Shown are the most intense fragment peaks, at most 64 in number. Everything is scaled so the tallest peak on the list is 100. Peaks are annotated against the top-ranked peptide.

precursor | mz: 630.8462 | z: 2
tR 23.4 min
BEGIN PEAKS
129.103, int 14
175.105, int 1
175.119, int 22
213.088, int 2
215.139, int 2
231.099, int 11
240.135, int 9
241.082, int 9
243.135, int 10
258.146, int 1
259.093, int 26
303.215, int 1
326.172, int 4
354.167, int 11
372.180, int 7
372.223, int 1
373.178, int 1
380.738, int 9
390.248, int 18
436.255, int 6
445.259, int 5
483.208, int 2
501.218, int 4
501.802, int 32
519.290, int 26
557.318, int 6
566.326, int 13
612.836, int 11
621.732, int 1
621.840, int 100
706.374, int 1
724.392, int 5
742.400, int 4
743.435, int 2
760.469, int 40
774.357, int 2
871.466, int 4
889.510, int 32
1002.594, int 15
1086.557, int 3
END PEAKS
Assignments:
y(1)+ 175.119
int EL-CO 215.139
a(2)+ 231.099
int EK-H2O 240.135
b(2)-H2O+ 241.082
int EL 243.135
int EK 258.146
b(2)+ 259.093
y(2)+ 303.215
b(3)-H2O+ 354.167
b(3)+ 372.180
y(6)-NH3++ 372.223
y(6)++ 380.738
y(3)+ 390.248
y(7)-H2O++ 436.255
y(7)++ 445.259
b(4)-H2O+ 483.208
b(4)+ 501.218
y(8)++ 501.802
y(4)+ 519.290
y(9)-H2O++ 557.318
y(9)++ 566.326
p-H2O++ 621.840
b(6)-H2O+ 724.392
b(6)+ 742.400
y(6)-NH3+ 743.435
y(6)+ 760.469
y(7)+ 889.510
y(8)+ 1002.594
Plausible peptides:
#1 EELEKLESKR (secure, 99%)
Modifications: none | Theoretical neutral mass: 1259.6721 Da | Precursor mass error: +4.5 ppm | Intensity explained: 91% | Cleavages seen: 8 of 9 | Neutral mass: 1259.678 Da | Stretches of unproven order: K5-L6

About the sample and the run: The sample under study is from Homo sapiens. Enzymatic digestion was performed using trypsin. Ions fragmented via HCD.